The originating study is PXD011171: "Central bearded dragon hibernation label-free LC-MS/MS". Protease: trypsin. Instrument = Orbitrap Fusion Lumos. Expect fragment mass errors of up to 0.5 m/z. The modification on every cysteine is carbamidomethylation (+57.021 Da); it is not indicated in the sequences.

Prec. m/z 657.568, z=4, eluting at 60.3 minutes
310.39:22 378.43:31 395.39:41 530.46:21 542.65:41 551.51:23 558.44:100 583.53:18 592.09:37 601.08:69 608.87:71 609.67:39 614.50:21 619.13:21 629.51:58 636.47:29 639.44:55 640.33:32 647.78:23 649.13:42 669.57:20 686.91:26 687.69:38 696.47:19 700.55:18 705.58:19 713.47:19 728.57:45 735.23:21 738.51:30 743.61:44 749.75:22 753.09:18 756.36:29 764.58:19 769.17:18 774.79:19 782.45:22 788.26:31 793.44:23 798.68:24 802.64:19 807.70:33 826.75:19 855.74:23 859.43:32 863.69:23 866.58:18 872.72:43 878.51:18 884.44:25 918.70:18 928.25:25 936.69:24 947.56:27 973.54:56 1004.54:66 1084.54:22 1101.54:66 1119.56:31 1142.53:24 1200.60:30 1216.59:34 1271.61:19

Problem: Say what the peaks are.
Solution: 542.65 [y4] | 629.51 [y5] | 728.57 [y6] | 859.43 [y7] | 973.54 [y8] | 1101.54 [y9] | 551.51 [y9^2+] | 1200.60 [y10] | 601.08 [y10^2+] | 1271.61 [y11] | 636.47 [y11^2+] | 686.91 [y12^2+] | 743.61 [y13^2+] | 872.72 [y15^2+] | 936.69 [y16^2+] | 395.39 [b4] | 558.44 [b5] | 756.36 [b7] | 884.44 [b8] | 1142.53 [b10] | 1084.54 [y9-17] | 863.69 [y15-18^2+] | 738.51 [b7-18] | 866.58 [b8-18] | 705.58 [b13-18^2+] | 530.46 [a5]

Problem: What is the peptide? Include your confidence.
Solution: HSAVYPTQEELTAVQNMVSHTER (prob. 99%)

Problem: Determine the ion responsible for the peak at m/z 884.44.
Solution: It is b8 at m/z 884.44: the first 8 residues (HSAVYPTQ), charge 1+.

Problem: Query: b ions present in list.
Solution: b4, b5, b7, b8 and b10.

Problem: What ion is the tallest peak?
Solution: m/z 558.44 is b5: the first 5 residues (HSAVY), charge 1+.